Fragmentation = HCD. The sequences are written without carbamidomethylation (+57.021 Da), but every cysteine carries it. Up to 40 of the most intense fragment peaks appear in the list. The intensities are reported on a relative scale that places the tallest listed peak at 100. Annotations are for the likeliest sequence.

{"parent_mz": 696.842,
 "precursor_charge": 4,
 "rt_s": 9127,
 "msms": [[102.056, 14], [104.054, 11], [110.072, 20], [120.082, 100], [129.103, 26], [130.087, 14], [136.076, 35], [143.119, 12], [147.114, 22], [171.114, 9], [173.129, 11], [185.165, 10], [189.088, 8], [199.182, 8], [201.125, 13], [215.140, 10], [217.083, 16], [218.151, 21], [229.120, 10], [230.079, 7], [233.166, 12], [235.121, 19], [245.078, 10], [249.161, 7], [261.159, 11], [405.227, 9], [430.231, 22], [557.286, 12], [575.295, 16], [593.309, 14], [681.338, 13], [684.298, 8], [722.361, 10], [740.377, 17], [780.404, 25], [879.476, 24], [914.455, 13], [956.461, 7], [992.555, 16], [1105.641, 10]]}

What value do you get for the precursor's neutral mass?
2783.339 Da, i.e. (m/z − 1.00728) × 4.

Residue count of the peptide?
It has 25 residues.

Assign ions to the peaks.
| m/z | ion |
|---|---|
| 102.06 | imm(E) |
| 104.05 | imm(M) |
| 110.07 | imm(H) |
| 120.08 | imm(F) |
| 129.10 | y1-H2O |
| 130.09 | y1-NH3 |
| 136.08 | imm(Y) |
| 143.12 | internal-GI-CO |
| 147.11 | y1 |
| 171.11 | internal-GI |
| 189.09 | internal-ST |
| 201.13 | y2-NH3 |
| 217.08 | internal-TD |
| 218.15 | y2 |
| 230.08 | internal-DN |
| 235.12 | b2 |
| 245.08 | internal-DE |
| 405.23 | b4 |
| 430.23 | y4 |
| 575.30 | b6-H2O |
| 593.31 | b6 |
| 681.34 | y6 |
| 684.30 | b13-H2O++ |
| 722.36 | b7-H2O |
| 740.38 | b7 |
| 780.40 | y7 |
| 879.48 | y8 |
| 956.46 | b9 |
| 992.56 | y9 |
| 1105.64 | y10 |

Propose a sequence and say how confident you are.
PHGISTFTDEDNAMYLLVVNHPDAK
Match probability: 99%
Other contenders: none in contention

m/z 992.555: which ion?
For m/z 992.555, the assignment is y9: the last 9 residues (LVVNHPDAK), charge 1+.